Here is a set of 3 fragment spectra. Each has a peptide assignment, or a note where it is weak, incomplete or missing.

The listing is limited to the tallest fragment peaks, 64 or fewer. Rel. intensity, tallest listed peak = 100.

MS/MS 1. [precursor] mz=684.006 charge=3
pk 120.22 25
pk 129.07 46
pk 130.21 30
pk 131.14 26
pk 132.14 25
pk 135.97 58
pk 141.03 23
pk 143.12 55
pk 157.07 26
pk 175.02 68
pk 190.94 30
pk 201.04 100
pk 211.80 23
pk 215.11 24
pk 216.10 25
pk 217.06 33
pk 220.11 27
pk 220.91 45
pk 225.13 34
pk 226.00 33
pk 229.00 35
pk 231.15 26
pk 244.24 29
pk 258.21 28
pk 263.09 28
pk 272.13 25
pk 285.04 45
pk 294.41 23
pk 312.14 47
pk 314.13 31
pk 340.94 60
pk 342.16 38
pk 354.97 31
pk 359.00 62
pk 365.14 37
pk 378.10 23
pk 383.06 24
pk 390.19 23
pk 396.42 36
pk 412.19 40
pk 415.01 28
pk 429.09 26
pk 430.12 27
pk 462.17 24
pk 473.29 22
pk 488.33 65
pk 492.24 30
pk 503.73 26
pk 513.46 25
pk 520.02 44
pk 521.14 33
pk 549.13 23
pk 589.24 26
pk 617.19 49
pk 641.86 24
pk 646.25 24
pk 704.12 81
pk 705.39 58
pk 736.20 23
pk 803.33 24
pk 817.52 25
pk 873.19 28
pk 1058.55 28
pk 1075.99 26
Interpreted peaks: none
Best match: unidentified

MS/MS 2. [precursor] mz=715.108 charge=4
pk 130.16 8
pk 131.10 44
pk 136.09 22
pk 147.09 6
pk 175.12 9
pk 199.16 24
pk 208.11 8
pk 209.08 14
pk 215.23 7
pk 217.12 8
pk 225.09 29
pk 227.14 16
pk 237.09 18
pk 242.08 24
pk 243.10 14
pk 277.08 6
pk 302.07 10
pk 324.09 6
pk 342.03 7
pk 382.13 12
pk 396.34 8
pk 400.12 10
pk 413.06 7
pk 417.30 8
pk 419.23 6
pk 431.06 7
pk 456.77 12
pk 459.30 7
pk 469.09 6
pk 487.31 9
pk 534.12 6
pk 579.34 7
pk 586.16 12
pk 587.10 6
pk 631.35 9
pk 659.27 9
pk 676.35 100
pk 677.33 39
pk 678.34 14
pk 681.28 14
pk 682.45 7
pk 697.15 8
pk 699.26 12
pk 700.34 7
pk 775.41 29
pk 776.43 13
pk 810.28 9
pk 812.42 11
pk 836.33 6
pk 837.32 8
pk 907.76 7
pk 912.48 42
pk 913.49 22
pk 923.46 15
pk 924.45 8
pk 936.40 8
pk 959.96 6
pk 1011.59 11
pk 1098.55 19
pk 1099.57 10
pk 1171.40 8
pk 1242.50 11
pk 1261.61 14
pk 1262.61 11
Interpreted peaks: 175.12 is y1, 579.34 is y5, 676.35 is y6, 775.41 is y7, 912.48 is y8, 456.77 is y8++, 1011.59 is y9, 1098.55 is y10, 1261.61 is y11, 631.35 is y11++, 959.96 is y17++, 242.08 is b2, 659.27 is y6-NH3, 225.09 is b2-NH3, 136.09 is immonium Y, 677.33 is y6 13C, 776.43 is y7 13C, 913.49 is y8 13C, 1099.57 is y10 13C, 1262.61 is y11 13C
Best match: LQPFHSTELEDDAIYSVHVPAGLYR
Confidence: very likely
Mods: none; Backbone bonds with an ion: 10 of 24; Protein match: ARF GTPase-activating protein GIT1 (Git1, Q9Z272); Location: 540-564; Order not shown by the fragments: L1-Q2, P3-E8, L9-I14, A21-Y24

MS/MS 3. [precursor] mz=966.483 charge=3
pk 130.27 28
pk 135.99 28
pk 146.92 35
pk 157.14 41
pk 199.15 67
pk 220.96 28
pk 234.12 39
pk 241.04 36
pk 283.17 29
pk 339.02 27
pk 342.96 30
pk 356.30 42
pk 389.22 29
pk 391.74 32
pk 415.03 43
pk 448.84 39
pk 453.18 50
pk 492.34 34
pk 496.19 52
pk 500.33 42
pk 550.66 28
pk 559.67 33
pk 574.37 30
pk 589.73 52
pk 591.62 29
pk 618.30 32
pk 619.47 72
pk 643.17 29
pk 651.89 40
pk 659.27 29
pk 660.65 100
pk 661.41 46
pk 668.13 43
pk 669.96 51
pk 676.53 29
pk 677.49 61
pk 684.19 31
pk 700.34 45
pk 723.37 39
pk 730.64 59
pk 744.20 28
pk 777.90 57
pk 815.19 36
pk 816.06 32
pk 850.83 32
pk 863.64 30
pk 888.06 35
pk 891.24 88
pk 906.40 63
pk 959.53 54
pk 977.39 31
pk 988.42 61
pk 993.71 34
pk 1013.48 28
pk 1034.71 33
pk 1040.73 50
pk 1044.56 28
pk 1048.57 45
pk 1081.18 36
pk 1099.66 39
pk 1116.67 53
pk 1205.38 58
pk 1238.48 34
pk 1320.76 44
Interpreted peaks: none
Best match: not identified

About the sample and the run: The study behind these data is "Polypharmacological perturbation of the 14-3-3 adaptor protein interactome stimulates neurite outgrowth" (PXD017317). The biological material was derived from Rattus norvegicus. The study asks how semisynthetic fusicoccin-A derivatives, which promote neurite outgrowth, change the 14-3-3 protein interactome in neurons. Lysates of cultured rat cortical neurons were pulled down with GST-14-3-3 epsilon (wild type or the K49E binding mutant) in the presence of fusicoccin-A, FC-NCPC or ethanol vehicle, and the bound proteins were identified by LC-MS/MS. The proteins underwent trypsin digestion. Recorded on Orbitrap Fusion. Low-resolution MS/MS; allow 0.5 m/z on fragment masses.